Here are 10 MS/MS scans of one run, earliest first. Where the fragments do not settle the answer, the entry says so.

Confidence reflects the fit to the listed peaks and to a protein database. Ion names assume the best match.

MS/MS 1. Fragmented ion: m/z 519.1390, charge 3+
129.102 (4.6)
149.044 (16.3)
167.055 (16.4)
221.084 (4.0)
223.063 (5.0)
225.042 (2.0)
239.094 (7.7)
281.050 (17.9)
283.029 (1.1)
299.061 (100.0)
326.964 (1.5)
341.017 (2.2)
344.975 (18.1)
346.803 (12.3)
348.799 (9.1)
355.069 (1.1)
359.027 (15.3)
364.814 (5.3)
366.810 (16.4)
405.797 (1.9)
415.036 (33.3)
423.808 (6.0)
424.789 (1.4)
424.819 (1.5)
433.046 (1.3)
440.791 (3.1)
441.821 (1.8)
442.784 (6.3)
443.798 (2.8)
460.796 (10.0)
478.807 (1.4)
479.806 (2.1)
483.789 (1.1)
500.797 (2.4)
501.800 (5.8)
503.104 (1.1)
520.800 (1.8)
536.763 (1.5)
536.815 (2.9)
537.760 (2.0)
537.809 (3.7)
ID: none found

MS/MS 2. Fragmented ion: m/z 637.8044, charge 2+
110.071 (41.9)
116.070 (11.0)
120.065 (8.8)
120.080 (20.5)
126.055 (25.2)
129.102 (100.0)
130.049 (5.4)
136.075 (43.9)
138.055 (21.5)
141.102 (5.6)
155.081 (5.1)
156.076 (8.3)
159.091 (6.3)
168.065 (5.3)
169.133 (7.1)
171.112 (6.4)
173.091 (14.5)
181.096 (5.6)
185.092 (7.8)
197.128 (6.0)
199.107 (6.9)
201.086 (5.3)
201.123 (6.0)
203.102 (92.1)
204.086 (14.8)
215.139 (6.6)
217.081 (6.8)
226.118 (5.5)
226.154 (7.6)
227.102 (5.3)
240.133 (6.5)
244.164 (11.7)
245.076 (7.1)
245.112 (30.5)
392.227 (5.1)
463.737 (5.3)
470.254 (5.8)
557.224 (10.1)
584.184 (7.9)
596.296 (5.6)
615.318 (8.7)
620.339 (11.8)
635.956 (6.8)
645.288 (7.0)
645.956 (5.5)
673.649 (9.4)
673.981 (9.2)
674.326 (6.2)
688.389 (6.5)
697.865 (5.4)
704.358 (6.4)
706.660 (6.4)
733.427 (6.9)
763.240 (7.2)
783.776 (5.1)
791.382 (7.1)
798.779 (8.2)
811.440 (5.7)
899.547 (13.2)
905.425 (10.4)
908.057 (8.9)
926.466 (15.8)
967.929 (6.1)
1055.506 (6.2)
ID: unassigned

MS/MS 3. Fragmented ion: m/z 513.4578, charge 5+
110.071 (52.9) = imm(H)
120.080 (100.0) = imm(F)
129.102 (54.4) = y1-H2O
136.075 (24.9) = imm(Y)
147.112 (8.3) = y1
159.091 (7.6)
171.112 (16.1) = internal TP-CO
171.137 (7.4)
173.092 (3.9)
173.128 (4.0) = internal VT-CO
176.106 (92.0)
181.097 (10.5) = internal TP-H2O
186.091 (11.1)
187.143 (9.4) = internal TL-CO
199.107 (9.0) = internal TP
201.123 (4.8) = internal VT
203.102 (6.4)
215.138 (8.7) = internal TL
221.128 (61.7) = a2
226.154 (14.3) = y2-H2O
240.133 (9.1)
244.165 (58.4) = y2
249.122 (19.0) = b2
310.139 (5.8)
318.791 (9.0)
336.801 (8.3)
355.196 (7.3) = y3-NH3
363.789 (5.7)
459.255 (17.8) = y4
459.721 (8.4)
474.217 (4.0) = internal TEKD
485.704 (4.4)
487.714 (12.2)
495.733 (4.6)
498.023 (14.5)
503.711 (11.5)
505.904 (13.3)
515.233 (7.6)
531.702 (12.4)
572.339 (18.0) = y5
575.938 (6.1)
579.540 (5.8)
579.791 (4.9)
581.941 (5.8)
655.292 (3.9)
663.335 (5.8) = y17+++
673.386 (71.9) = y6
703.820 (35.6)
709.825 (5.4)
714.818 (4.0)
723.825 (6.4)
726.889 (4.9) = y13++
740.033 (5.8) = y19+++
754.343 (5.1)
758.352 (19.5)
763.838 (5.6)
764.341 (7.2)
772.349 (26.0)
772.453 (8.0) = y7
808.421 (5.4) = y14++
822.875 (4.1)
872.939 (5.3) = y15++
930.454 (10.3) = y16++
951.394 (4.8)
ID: FTPTEKDEYACRVNHVTLSQPK [99%]
Chemical formula: C112H175N31O36S
Bonds covered: 13 of 21
Protein's organism: Homo sapiens

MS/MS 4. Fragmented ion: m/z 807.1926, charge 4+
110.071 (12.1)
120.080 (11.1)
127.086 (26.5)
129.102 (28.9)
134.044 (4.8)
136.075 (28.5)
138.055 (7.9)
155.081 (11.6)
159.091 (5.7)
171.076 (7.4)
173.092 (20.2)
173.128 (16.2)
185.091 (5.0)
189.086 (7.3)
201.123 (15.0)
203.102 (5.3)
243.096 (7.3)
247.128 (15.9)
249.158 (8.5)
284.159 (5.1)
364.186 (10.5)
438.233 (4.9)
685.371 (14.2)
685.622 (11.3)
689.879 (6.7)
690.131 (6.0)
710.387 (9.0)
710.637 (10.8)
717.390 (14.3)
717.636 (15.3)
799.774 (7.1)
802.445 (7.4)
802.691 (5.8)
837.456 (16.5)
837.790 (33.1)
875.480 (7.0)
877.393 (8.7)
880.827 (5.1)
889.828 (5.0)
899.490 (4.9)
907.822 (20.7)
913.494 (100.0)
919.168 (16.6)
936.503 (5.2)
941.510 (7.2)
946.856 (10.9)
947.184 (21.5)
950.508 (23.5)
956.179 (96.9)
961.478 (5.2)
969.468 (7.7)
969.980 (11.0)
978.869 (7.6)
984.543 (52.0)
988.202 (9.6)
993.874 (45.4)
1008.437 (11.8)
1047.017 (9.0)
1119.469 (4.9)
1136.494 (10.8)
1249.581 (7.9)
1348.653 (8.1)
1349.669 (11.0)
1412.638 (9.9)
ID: unidentified

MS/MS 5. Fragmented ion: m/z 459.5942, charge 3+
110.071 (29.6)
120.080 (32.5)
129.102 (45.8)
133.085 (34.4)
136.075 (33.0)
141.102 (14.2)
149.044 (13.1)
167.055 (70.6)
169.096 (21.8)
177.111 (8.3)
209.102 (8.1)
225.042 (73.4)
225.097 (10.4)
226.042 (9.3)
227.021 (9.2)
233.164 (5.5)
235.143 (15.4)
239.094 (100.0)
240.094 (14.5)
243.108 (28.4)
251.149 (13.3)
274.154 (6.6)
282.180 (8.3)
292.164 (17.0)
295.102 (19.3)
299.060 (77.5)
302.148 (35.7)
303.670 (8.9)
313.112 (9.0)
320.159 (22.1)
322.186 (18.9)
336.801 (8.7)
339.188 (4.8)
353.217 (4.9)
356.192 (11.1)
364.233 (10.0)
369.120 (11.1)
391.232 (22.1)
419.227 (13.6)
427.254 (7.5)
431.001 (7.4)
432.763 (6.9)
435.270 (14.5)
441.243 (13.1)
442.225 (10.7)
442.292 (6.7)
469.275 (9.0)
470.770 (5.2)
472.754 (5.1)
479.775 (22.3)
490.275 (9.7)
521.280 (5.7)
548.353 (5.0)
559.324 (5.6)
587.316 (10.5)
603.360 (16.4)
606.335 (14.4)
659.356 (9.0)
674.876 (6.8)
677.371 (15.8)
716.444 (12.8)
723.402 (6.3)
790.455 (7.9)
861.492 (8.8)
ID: unassigned

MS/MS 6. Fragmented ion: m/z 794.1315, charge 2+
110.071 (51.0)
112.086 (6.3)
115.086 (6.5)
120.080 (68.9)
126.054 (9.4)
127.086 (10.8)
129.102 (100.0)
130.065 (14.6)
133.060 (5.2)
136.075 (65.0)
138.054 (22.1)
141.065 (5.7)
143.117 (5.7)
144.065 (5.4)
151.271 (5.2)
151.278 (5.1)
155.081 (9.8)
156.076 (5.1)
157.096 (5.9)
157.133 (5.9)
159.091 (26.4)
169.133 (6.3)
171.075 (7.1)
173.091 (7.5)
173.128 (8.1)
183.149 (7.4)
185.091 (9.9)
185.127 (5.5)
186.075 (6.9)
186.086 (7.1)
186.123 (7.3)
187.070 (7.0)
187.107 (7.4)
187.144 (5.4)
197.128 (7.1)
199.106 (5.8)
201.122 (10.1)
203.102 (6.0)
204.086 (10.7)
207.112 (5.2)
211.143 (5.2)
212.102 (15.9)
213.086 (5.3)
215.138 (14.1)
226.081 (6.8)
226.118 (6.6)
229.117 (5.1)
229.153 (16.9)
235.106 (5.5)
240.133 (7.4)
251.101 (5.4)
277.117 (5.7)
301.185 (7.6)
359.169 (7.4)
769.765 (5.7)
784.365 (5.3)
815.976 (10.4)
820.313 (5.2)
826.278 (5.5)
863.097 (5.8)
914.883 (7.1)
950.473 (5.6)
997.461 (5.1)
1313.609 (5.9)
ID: unknown

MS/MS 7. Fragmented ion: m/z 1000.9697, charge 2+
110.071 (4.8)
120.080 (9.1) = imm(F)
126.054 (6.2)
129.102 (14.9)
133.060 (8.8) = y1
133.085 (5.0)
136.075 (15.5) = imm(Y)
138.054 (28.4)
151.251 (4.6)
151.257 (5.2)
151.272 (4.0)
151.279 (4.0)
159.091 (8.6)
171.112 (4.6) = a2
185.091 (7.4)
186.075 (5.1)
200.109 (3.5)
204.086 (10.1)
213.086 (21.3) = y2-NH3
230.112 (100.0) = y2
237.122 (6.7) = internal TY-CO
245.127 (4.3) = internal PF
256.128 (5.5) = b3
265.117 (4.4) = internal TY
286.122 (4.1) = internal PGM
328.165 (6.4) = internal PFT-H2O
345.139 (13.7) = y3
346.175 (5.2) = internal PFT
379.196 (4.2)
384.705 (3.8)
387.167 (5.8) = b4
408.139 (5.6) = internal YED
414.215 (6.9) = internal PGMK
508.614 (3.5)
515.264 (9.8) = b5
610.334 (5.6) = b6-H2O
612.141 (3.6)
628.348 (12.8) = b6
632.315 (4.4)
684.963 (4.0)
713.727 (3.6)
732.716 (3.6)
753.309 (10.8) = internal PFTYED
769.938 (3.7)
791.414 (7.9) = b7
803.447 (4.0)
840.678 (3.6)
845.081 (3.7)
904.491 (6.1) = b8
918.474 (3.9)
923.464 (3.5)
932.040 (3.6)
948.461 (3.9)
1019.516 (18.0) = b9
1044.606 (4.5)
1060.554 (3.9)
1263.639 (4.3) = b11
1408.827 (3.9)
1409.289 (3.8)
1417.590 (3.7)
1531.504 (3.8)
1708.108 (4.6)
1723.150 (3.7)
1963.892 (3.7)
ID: TPGMKIYIDPFTYEDPN [99%]
Chemical formula: C92H133N19O29S
Bonds covered: 11 of 16
Protein's organism: Homo sapiens

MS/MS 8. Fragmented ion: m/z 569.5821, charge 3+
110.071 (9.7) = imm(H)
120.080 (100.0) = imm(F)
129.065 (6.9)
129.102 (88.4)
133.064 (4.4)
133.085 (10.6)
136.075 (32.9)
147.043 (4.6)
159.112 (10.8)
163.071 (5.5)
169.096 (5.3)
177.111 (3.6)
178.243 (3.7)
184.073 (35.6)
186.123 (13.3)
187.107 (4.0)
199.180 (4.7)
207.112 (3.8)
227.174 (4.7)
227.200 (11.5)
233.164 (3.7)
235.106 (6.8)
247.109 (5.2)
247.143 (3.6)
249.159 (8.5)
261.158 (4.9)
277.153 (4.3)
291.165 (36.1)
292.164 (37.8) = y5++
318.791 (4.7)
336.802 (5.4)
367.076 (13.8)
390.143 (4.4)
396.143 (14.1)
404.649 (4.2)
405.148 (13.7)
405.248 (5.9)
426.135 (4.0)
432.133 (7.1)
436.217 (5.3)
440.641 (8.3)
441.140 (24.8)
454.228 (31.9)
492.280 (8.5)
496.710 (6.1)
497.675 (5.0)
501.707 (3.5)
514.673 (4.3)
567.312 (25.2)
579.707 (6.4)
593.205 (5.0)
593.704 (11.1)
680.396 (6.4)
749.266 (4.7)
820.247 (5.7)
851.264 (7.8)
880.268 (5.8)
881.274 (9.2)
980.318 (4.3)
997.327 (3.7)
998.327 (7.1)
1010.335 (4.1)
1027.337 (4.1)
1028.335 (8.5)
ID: KSFSDCEPDDNHLSI [35%]; none of these [65%]

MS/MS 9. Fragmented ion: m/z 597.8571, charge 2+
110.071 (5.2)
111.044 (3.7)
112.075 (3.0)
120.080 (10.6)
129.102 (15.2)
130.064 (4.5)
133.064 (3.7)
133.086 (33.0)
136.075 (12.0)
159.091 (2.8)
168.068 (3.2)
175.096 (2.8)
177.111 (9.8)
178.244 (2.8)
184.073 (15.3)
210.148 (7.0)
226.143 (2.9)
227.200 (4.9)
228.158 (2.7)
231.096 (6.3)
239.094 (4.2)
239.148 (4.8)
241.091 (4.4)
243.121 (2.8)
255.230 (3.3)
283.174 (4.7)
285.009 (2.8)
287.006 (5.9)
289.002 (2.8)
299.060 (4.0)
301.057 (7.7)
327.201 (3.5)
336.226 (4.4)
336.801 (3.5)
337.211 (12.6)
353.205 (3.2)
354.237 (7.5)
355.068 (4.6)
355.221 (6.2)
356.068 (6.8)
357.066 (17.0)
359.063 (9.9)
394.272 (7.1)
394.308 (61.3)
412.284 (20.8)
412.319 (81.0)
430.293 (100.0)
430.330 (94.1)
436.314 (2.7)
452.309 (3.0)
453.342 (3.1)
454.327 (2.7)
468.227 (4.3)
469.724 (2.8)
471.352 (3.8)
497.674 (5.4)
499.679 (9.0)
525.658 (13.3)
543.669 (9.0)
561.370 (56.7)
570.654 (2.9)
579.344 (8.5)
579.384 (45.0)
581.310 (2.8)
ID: no peptide assigned

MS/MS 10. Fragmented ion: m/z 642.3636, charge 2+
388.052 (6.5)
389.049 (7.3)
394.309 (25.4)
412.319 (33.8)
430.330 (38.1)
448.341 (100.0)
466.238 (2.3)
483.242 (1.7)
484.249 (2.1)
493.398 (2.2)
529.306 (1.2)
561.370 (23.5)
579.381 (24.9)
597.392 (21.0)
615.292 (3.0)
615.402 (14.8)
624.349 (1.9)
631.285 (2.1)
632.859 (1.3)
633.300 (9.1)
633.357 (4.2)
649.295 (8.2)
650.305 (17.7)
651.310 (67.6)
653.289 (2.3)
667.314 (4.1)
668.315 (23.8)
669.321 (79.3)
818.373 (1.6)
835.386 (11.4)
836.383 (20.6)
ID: no peptide assigned

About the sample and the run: Sample origin: Homo sapiens. Digestion enzyme: none used. Instrument used: LTQ Orbitrap. Fragmentation used: HCD.